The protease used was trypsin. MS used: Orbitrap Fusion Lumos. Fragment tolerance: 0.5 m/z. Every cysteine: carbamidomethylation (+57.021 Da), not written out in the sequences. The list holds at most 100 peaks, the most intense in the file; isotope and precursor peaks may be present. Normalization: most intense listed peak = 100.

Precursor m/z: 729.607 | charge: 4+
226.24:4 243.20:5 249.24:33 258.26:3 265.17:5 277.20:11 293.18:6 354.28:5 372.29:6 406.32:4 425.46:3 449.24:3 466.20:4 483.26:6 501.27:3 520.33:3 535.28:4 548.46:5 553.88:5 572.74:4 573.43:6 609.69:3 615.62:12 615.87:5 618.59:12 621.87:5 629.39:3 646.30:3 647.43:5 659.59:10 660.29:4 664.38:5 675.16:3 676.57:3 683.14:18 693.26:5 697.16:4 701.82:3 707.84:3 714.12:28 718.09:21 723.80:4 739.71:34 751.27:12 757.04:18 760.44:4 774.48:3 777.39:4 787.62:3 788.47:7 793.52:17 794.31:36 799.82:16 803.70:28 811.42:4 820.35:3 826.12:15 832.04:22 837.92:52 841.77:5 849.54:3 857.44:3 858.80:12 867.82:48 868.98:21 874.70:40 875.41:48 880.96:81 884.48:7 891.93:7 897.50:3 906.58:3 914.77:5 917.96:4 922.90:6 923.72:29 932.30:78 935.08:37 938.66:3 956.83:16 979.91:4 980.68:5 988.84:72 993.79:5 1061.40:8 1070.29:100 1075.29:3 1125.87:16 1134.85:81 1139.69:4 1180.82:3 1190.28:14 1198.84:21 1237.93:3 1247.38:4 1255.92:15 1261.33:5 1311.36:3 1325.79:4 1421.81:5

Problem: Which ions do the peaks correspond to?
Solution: 693.26 (y5), 849.54 (y6), 618.59 (y9++), 683.14 (y10++), 739.71 (y11++), 803.70 (y12++), 867.82 (y13++), 932.30 (y14++), 988.84 (y15++), 659.59 (y15+++), 1070.29 (y16++), 714.12 (y16+++), 1134.85 (y17++), 757.04 (y17+++), 1198.84 (y18++), 799.82 (y18+++), 1255.92 (y19++), 935.08 (y21+++), 277.20 (b2), 406.32 (b3), 520.33 (b4), 777.39 (b6), 249.24 (a2), 1125.87 (y17-H2O++ or y17-NH3++)

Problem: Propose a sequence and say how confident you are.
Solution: LYENQEYIEQKLEEQEREEIFR
Estimated confidence: confident

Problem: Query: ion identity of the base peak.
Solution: m/z 1070.29: y16++, the last 16 residues (YIEQKLEEQEREEIFR), charge 2+.

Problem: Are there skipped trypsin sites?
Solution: 2, on the C-terminal side of K11 and R17.

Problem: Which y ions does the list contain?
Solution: y5, y6, y9, y10, y11, y12, y13, y14, y15, y16, y17, y18, y19 and y21.

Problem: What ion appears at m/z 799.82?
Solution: The ion observed at m/z 799.82 is y18+++. It represents the last 18 residues (QEYIEQKLEEQEREEIFR), charge 3+.